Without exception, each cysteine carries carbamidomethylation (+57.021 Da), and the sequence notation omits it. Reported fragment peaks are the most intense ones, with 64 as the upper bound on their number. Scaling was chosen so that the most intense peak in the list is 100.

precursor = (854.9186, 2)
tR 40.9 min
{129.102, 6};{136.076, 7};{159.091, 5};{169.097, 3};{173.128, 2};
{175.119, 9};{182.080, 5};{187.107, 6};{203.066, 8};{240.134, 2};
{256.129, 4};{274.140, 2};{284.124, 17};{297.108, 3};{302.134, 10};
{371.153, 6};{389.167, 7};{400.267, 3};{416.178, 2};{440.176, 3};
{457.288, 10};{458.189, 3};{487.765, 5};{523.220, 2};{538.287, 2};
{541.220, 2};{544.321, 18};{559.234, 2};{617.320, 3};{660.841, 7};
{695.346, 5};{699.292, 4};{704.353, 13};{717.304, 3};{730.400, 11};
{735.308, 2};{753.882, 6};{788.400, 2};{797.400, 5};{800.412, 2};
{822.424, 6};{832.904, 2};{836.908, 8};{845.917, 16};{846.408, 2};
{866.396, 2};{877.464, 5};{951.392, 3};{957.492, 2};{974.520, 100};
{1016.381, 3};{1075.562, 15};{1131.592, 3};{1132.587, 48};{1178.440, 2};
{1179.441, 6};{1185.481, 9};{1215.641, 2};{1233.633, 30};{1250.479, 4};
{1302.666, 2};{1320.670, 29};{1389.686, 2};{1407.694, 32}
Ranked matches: {"DSVSSTGTPFWSGPKR": "99%"}
Calculated mass: 1707.8216 Da; Precursor error: +0.6 ppm; Bond coverage: 14 of 15; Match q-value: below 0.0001; Source protein: Ubiquitin-activating enzyme E1 1 (SMACR_01774, A0A8S9A3E3); Measured neutral mass: 1707.823 Da; Order not shown by the fragments: P14-K15
Peak annotations: 974.52 = y8, 1132.59 = y10, 1407.69 = y13, 1233.63 = y11, 1320.67 = y12, 544.32 = y5, 284.12 = b3-H2O, 845.92 = parent-H2O^2, 1075.56 = y9, 704.35 = y13^2, 730.40 = y6, 302.13 = b3, 457.29 = y4, 175.12 = y1, 203.07 = b2, 660.84 = y12^2, 389.17 = b4, 753.88 = y14^2, 187.11 = internal SV, 371.15 = b4-H2O, 877.46 = y7, 159.09 = imm W, 797.40 = y15^2, 695.35 = y13-H2O^2, 487.77 = y8^2, 256.13 = internal GTP, 458.19 = b5-H2O, 400.27 = y3, 617.32 = y11^2, 717.30 = b8-H2O, 169.10 = internal SV-H2O, 735.31 = b8, 846.41 = parent-NH3^2, 1302.67 = y12-H2O, 957.49 = y8-NH3, 274.14 = a3, 1389.69 = y13-H2O, 1215.64 = y11-H2O, 559.23 = b6-H2O, 788.40 = y15-H2O^2, 538.29 = y9^2

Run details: This sample is of Sordaria macrospora origin. Sample conditions: strain: R19027 (wild type); genotype: wild type; genome: PRJNA391581; material: mycelium; time: 7 days; medium: BMM liquid medium; method: trypsin digestion, pH 8. The digestion used trypsin.